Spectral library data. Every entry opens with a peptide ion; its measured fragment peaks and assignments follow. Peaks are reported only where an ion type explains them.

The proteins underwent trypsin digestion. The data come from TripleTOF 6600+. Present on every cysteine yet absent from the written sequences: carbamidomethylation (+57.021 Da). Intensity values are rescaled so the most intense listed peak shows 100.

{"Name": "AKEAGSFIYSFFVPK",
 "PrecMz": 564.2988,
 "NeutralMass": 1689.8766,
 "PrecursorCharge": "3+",
 "peak_list": [[120.08, 17.1, "imm. F"], [129.10, 12.6, "y1-H2O"], [136.08, 32.0, "imm. Y"], [147.11, 3.4, "y1"], [226.15, 4.6, "y2-H2O"], [244.17, 39.6, "y2"], [343.23, 8.0, "y3"], [382.18, 5.7, "int(SFF)"], [444.23, 6.0, "y7²⁺"], [490.30, 17.2, "y4"], [526.26, 8.4, "b6-H2O"], [544.27, 16.1, "b6"], [637.37, 24.0, "y5"], [663.34, 6.8, "a7"], [673.33, 15.7, "b7-H2O"], [691.34, 100.0, "b7"], [724.40, 55.1, "y6"], [776.43, 5.9, "a8"], [786.42, 8.1, "b8-H2O"], [787.41, 4.6, "b8-NH3"], [804.42, 55.7, "b8"], [869.46, 8.0, "y7-H2O"], [887.47, 90.4, "y7"], [967.49, 10.4, "b9"], [982.54, 2.3, "y8-H2O"], [1036.52, 2.6, "b10-H2O"], [1054.53, 3.4, "b10"], [1183.58, 2.3, "b11-H2O"], [1201.59, 3.4, "b11"], [1491.74, 1.0, "y13"]]}
Chance of being right: 99%

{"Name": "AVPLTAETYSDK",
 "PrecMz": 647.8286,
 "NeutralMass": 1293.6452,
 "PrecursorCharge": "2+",
 "peak_list": [[129.10, 3.2, "y1-H2O"], [143.12, 6.3, "a2"], [171.11, 2.1, "b2"], [183.15, 10.5, "int(PL-CO)"], [211.15, 6.3, "int(PL)"], [312.19, 2.1, "int(PLT)"], [553.33, 3.2, "b6"], [553.77, 6.6, "y10-H2O²⁺"], [612.31, 4.2, "y11²⁺"], [742.32, 4.2, "y6"], [813.37, 5.3, "y7"], [914.41, 33.6, "y8"], [1027.51, 5.3, "y9"], [1124.55, 100.0, "y10"]]}
Chance of being right: 99%

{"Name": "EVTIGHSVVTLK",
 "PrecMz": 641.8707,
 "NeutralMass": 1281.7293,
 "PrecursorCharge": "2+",
 "peak_list": [[201.12, 66.7, "a2"], [260.20, 33.4, "y2"], [312.15, 22.2, "b3-H2O"], [425.24, 11.1, "b4-H2O"], [527.81, 22.2, "y10²⁺"], [577.35, 22.2, "y11²⁺"], [632.87, 100.0, "precursor-H2O²⁺"], [646.41, 33.4, "y6"], [783.47, 33.4, "y7"], [840.50, 55.6, "y8"], [922.51, 22.2, "b9"], [1023.55, 22.2, "b10"], [1054.63, 44.5, "y10"]]}
Chance of being right: 99%

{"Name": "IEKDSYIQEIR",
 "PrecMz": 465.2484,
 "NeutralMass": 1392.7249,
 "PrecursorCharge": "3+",
 "peak_list": [[175.12, 9.6, "y1"], [215.14, 9.6, "a2"], [288.20, 23.9, "y2"], [417.24, 23.9, "y3"], [459.57, 19.2, "precursor-NH3³⁺"], [545.31, 100.0, "y4"], [576.31, 19.2, "y9²⁺"], [640.82, 14.4, "y10²⁺"], [718.34, 19.2, "b6-H2O"], [736.34, 52.6, "b6"], [849.42, 9.7, "b7"], [1006.46, 4.1, "y8-NH3"], [1023.50, 4.1, "y8"]]}
Chance of being right: 99%